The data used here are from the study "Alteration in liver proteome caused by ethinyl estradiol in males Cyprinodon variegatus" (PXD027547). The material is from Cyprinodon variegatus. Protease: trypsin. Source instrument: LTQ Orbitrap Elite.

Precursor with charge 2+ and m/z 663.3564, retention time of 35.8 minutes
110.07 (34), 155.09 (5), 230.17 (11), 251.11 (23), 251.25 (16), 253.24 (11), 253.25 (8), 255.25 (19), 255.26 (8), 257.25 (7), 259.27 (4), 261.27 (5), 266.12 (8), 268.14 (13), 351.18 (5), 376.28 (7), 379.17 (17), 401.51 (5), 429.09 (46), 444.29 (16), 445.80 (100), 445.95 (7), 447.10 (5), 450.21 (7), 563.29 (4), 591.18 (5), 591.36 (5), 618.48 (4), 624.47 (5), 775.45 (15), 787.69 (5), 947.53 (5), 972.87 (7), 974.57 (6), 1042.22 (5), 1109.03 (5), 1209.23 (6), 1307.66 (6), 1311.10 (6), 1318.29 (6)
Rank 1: [Acetyl]-AHQATPSSQK[TMT6plex]
Estimated confidence: firm
Mods: acetylation on the N-terminus and a TMT 6/10/11-plex tag on K10
Chemical formula: C53[13C]4H93N16[15N]O19
Share of listed intensity explained: 27%
Backbone bonds with an ion: 6 of 9
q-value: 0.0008
Precursor neutral mass: 1324.698 Da
Matched peaks: {"immonium H": 110.07, "intact tag": 230.17, "b2": 251.11, "a3": 351.18, "y1": 376.28, "b3": 379.17, "b4": 450.21, "y3": 591.36, "y5": 775.45, "y7": 947.53}